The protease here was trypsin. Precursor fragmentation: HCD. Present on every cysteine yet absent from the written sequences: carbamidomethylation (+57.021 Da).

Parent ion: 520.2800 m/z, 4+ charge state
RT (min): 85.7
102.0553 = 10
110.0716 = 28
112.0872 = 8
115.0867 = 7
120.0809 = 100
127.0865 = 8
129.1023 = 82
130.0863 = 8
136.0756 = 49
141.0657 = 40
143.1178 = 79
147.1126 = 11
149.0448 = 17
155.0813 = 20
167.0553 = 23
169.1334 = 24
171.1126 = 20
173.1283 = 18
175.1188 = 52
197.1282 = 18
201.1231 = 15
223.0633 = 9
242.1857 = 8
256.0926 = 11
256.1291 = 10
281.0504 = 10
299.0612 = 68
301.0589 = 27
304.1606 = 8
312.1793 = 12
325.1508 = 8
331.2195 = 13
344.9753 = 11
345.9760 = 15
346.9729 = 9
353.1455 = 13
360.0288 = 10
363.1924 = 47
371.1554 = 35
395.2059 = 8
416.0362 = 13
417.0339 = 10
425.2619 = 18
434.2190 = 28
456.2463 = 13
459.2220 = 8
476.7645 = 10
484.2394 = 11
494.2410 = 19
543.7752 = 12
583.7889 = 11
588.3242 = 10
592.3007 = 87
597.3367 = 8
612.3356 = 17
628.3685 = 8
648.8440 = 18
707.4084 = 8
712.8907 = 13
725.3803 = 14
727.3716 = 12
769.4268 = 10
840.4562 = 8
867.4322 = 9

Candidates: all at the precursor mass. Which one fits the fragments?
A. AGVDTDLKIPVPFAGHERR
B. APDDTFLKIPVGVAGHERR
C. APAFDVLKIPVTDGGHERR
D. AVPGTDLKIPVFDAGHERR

Choose D, AVPGTDLKIPVFDAGHERR. The b and y ions that match come to 5 for A, 5 for B, 3 for C and 12 for D.

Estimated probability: 90%
Fragment assignments:
102.0553	imm(E)
110.0716	imm(H)
112.0872	imm(R-NH3)
120.0809	imm(F)
143.1178	a2
171.1126	b2
175.1188	y1
256.1291	internal PGT
331.2195	y2
363.1924	y6^2+
371.1554	internal PGTD
395.2059	y10^3+
459.2220	internal PVFD
484.2394	internal PGTDL
494.2410	y8^2+
543.7752	y9^2+
583.7889	y10-NH3^2+
592.3007	y10^2+
612.3356	internal PGTDLK
648.8440	y11^2+
712.8907	b14^2+
725.3803	y6
769.4268	y13^2+